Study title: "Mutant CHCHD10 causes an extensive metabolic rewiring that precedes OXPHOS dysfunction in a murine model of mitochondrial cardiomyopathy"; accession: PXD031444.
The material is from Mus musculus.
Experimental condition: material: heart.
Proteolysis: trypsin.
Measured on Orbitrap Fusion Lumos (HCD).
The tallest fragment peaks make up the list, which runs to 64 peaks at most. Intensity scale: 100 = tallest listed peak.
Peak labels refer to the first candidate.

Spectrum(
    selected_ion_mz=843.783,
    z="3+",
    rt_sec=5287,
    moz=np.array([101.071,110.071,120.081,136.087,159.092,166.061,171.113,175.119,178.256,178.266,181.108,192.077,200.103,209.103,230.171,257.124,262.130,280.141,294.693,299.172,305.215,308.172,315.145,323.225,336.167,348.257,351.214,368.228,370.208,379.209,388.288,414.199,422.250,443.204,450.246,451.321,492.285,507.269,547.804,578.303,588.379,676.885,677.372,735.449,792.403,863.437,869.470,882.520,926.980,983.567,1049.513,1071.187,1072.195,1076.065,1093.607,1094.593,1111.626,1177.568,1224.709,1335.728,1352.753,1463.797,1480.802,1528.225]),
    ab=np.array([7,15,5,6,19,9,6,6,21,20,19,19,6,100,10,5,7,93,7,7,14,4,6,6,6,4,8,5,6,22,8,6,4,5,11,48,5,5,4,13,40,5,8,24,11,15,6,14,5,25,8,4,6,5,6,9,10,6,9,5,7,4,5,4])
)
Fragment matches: 101.071 [Imm-Q], 110.071 [Imm-H], 120.081 [Imm-F], 159.092 [Imm-W], 171.113 [internal AV], 181.108 [a2+], 200.103 [internal AQ], 209.103 [b2+], 257.124 [internal QQ], 262.130 [b3-H2O+], 280.141 [b3+], 294.693 [y2++], 299.172 [internal VAQ], 305.215 [tag ion], 308.172 [internal HAV], 315.145 [internal WQ], 351.214 [a4+], 368.228 [y3++], 370.208 [internal QQL], 379.209 [b4+], 414.199 [internal AQVD], 422.250 [a5+], 443.204 [internal WQQ], 450.246 [b5+], 451.321 [y1+], 492.285 [y5++], 547.804 [y6-NH3++], 578.303 [b6+], 588.379 [y2+], 676.885 [y8++], 677.372 [b7+], 735.449 [y3+], 792.403 [b8+], 863.437 [b9+], 869.470 [y11++], 882.520 [y4+], 926.980 [y12++], 983.567 [y5+], 1049.513 [b10+], 1076.065 [y15++], 1093.607 [y6-H2O+], 1094.593 [y6-NH3+], 1111.626 [y6+], 1177.568 [b11+], 1224.709 [y7+], 1335.728 [y8-NH3+], 1352.753 [y8+], 1463.797 [y9-NH3+], 1480.802 [y9+]
Rank 1: AHAVAQVDAWQQLQTFFHK[TMTpro] (99%)
Modified residues: a TMTpro tag on K19; Molecular formula: C111[13C]7H174N30[15N]2O30; Matched intensity: 84%; Cleavages seen: 17 of 18; Observed mass: 2528.327 Da; Stretches of unproven order: A1-H2